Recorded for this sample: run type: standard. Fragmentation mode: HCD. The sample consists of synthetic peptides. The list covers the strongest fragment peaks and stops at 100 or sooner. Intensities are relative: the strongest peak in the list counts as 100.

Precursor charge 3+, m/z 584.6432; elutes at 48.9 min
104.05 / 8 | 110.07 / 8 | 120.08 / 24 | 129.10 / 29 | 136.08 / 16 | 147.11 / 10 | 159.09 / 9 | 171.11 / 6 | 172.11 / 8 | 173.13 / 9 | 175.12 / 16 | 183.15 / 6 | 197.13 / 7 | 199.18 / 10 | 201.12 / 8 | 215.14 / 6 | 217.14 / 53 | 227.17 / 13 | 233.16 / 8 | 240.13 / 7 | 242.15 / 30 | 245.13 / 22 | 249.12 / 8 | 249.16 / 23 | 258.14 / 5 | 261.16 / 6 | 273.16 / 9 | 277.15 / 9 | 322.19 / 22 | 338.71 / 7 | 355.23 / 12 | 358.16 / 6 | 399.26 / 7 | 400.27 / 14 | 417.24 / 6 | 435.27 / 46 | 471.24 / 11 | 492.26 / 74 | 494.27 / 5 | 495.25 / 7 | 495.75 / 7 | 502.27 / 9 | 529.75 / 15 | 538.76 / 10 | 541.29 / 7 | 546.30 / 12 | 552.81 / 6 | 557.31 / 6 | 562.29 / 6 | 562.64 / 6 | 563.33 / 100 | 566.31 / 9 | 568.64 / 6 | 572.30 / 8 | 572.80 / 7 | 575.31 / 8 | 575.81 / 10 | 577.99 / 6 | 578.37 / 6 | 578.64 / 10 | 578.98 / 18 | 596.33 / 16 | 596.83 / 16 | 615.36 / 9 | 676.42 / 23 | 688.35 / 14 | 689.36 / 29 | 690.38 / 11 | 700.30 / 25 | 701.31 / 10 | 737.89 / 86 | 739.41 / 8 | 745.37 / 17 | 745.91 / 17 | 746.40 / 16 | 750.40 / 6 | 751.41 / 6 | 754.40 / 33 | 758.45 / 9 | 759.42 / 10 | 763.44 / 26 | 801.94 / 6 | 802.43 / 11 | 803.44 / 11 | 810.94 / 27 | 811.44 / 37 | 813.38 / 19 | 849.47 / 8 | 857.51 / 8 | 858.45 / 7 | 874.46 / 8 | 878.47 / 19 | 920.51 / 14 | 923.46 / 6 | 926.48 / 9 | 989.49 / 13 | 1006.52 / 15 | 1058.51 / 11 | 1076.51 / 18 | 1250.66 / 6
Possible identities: {"MLEKLMGADSLQLFR": "high"}
Modified residues: none; Molecular formula: C77H130N20O22S2; Share of listed intensity explained: 50%; Bond coverage: 12 of 14; Residues whose order the peaks leave open: E3-K4, G7-A8
Fragment assignments: {"104.05": "immonium M", "120.08": "immonium F", "173.13": "internal SL-CO", "175.12": "y1+", "201.12": "internal SL", "217.14": "a2+", "233.16": "internal LF-CO", "240.13": "internal EK-H2O", "242.15": "internal LQ", "245.13": "b2+", "258.14": "internal EK", "261.16": "internal LF", "322.19": "y2+", "338.71": "y5++", "355.23": "internal LQL", "435.27": "y3+", "495.25": "b9++", "495.75": "b9++ isotope", "502.27": "b4+", "529.75": "b10-H2O++", "538.76": "b10++", "546.30": "y4-NH3+", "563.33": "y4+", "578.64": "parent-H2O+++", "578.98": "parent-NH3+++", "615.36": "b5+", "676.42": "y5+", "746.40": "b6+", "754.40": "y13++", "763.44": "y6+", "801.94": "y14-H2O++", "802.43": "y14-NH3++", "810.94": "y14++", "811.44": "y14++ isotope", "874.46": "b8+", "878.47": "y7+", "989.49": "b9+", "1006.52": "y9+", "1058.51": "b10-H2O+", "1076.51": "b10+", "1250.66": "y11+"}